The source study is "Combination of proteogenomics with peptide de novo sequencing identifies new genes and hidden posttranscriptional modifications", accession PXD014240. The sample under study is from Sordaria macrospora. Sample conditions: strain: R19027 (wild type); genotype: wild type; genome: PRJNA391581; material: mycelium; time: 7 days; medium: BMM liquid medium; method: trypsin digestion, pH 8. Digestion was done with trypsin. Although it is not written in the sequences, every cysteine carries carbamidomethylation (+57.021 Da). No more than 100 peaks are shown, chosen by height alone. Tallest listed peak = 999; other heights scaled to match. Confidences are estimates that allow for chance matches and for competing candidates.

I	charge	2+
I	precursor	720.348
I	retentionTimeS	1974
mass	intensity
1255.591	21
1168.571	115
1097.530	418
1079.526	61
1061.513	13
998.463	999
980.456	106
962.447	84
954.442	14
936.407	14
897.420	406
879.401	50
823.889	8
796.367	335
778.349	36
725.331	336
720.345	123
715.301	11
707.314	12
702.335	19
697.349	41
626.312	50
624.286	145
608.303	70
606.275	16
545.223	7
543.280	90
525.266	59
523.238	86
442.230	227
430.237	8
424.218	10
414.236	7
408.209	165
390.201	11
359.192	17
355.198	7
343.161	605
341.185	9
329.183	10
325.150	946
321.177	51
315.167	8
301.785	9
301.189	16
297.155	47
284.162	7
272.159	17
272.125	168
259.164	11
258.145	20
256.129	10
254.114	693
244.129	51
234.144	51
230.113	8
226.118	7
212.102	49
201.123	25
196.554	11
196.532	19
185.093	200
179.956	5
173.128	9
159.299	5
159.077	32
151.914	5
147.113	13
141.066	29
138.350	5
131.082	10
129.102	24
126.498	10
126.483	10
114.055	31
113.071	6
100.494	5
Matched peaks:
147.11: y1 +K
234.14: y2 +S
321.18: y3 +S
408.21: y4 +S
523.24: y5 +D
624.29: y6 +T
725.33: y7 +T
796.37: y8 +A
897.42: y9 +T
998.46: y10 +T
1097.53: y11 +V
1168.57: y12 +A
1255.59: y13 +S
114.06: b1 +(ac)-A
185.09: b2 +A
272.13: b3 +S
343.16: b4 +A
442.23: b5 +V
543.28: b6 +T
129.10: y1-H2O
390.20: y4-H2O
606.28: y6-H2O
707.31: y7-H2O
879.40: y9-H2O
980.46: y10-H2O
1079.53: y11-H2O
254.11: b3-H2O
325.15: b4-H2O
424.22: b5-H2O
525.27: b6-H2O
626.31: b7-H2O
697.35: b8-H2O
244.13: a3
315.17: a4
414.24: a5
720.35: prec^2+
131.08: int. AS-CO
141.07: int. AS-H2O
159.08: int. AS
173.13: int. VT-CO
201.12: int. VT
212.10: int. ASA-H2O
230.11: int. ASA
258.15: int. SAV
272.16: int. AVT
329.18: int. ASAV
359.19: int. SAVT
Putative peptide: (ac)-AASAVTTATTDSSSK
Confidence: 0.99
Residues whose order the peaks leave open: none